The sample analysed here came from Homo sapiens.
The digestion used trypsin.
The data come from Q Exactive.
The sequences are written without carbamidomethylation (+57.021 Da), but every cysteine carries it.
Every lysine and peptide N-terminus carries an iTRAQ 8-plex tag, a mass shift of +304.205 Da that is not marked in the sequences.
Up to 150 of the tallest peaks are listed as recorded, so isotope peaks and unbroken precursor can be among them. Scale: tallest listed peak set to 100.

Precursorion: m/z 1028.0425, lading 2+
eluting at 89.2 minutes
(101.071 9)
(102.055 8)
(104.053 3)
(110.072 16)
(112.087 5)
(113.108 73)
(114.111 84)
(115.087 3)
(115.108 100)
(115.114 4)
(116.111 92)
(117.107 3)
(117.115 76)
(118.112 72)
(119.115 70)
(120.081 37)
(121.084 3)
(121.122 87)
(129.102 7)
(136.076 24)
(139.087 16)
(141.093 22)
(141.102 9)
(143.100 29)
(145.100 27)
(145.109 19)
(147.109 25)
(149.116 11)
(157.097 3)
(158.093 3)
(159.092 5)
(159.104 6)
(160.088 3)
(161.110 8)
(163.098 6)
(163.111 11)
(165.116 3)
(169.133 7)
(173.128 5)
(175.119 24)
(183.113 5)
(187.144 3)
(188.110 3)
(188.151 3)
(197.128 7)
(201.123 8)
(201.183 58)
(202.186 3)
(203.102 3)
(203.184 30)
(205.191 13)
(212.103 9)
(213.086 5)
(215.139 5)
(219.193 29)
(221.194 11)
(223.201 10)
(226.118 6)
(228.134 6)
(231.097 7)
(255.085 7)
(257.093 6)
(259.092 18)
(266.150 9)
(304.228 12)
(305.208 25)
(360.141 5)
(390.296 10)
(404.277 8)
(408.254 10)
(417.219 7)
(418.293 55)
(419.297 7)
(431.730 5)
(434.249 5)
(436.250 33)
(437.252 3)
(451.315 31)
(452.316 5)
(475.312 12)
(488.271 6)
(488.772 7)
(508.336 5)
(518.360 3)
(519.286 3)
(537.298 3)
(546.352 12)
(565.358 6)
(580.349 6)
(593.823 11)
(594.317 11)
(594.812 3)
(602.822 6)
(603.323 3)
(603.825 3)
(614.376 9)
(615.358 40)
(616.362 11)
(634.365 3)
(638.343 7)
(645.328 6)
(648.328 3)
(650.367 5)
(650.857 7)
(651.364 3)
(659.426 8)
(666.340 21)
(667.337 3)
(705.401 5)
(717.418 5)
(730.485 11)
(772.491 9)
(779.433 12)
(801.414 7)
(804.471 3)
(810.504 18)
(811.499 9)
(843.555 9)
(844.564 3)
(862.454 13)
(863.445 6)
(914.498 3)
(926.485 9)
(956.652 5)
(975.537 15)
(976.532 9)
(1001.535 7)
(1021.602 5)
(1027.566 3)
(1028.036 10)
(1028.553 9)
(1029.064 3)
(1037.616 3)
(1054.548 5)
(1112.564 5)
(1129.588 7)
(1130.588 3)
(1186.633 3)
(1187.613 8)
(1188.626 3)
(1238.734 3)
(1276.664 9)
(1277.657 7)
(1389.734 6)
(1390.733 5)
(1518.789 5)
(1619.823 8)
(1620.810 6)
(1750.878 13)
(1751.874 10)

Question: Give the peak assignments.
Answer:
  175.119 y1 +R
  615.358 y5
  801.414 y7 +AD
  914.498 y8 +L
  1001.535 y9 +S
  1129.588 y10 +Q
  1276.664 y11 +F
  1389.734 y12 +L
  1518.789 y13 +E
  1619.823 y14 +T
  436.250 b1 +M
  537.298 b2 +T
  666.340 b3 +E
  779.433 b4 +L
  926.485 b5 +F
  1054.548 b6 +Q
  158.093 y1-NH3
  1112.564 y10-NH3
  519.286 b2-H2O
  648.328 b3-H2O
  408.254 a1
  638.343 a3
  1028.036 parent++
  101.071 immonium Q
  102.055 immonium E
  104.053 immonium M
  112.087 immonium R-NH3
  305.208 tag ion
  113.108 reporter
  114.111 reporter
  115.108 reporter
  115.114 reporter
  116.111 reporter
  117.107 reporter
  117.115 reporter
  118.112 reporter
  119.115 reporter
  121.122 reporter
  437.252 b1 isotope
  616.362 y5 isotope
  1130.588 y10 isotope
  1277.657 y11 isotope
  1390.733 y12 isotope

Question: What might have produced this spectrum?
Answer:
1) MTELFQSLADLNNVR - 0.99